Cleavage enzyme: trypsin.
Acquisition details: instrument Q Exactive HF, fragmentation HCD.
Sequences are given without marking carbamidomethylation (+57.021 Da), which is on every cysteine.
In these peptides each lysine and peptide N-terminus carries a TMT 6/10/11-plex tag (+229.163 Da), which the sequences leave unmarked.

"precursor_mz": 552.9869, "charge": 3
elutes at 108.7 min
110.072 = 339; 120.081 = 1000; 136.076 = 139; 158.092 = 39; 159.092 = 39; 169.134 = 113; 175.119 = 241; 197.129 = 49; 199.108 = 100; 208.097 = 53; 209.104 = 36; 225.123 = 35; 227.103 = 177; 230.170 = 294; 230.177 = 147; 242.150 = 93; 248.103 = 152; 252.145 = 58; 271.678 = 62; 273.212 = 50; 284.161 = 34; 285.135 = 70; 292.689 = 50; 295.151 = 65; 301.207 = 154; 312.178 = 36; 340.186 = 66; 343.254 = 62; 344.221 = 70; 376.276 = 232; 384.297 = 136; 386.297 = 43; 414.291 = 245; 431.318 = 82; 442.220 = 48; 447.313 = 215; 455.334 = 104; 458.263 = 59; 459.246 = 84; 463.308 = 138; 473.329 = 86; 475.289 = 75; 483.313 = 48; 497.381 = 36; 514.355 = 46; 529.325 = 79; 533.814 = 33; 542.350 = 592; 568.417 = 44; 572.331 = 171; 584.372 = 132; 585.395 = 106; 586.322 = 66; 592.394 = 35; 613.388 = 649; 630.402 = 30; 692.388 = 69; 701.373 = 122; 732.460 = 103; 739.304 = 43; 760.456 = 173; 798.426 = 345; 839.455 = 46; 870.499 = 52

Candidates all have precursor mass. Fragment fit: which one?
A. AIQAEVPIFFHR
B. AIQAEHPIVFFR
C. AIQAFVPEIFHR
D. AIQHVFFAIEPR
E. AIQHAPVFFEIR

C
Matched ions (b and y): 8 for A, 6 for B, 11 for C, 5 for D and 4 for E.

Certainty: 99%
Labelled peaks: 175.119 [y1], 312.178 [y2], 459.246 [y3], 572.331 [y4], 701.373 [y5], 798.426 [y6], 301.207 [b1], 414.291 [b2], 542.350 [b3], 613.388 [b4], 760.456 [b5], 158.092 [y1-NH3], 295.151 [y2-NH3], 442.220 [y3-NH3], 273.212 [a1], 386.297 [a2], 514.355 [a3], 585.395 [a4], 732.460 [a5], 169.134 [internal VP-CO], 197.129 [internal VP], 199.108 [internal PE-CO], 227.103 [internal PE], 242.150 [internal IQ], 285.135 [internal FH], 340.186 [internal PEI], 110.072 [Imm-H], 120.081 [Imm-F], 230.170 [whole tag]